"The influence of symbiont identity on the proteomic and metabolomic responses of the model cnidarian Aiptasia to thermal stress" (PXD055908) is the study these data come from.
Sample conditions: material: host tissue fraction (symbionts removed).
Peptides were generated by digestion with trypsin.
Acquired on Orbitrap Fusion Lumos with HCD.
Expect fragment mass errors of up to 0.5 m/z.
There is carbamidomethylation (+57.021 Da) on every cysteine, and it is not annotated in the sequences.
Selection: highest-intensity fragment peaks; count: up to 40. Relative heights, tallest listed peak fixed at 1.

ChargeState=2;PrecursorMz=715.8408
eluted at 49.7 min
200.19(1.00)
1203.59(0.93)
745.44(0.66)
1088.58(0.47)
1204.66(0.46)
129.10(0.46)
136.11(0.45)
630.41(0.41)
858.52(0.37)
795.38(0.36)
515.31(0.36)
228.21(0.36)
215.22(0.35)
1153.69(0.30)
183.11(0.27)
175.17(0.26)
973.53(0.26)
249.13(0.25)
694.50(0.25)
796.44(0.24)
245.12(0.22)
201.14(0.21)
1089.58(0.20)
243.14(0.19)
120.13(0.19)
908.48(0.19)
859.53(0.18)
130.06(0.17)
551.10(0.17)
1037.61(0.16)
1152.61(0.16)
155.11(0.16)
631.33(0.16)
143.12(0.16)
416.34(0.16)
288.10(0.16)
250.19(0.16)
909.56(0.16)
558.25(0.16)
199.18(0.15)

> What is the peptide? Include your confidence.
#1 NLDDDIDDVQLR | secure

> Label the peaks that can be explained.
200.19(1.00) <a2>
1203.59(0.93) <y10>
745.44(0.66) <y6>
1088.58(0.47) <y9>
1204.66(0.46) <y10 isotope>
129.10(0.46) <?>
136.11(0.45) <?>
630.41(0.41) <y5>
858.52(0.37) <y7>
795.38(0.36) <?>
515.31(0.36) <y4>
228.21(0.36) <b2>
215.22(0.35) <?>
1153.69(0.30) <?>
183.11(0.27) <?>
175.17(0.26) <y1>
973.53(0.26) <y8>
249.13(0.25) <?>
694.50(0.25) <?>
796.44(0.24) <?>
245.12(0.22) <?>
201.14(0.21) <?>
1089.58(0.20) <y9 isotope>
243.14(0.19) <?>
120.13(0.19) <?>
908.48(0.19) <?>
859.53(0.18) <y7 isotope>
130.06(0.17) <?>
551.10(0.17) <?>
1037.61(0.16) <?>
1152.61(0.16) <?>
155.11(0.16) <?>
631.33(0.16) <y5 isotope>
143.12(0.16) <?>
416.34(0.16) <y3>
288.10(0.16) <?>
250.19(0.16) <?>
909.56(0.16) <?>
558.25(0.16) <?>
199.18(0.15) <?>

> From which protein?
Polyadenylate-binding protein (A0A913XXZ3), residues 304 to 315.

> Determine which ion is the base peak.
The ion at m/z 200.19 is a2, corresponding to the first 2 residues (NL), charge 1+, minus CO.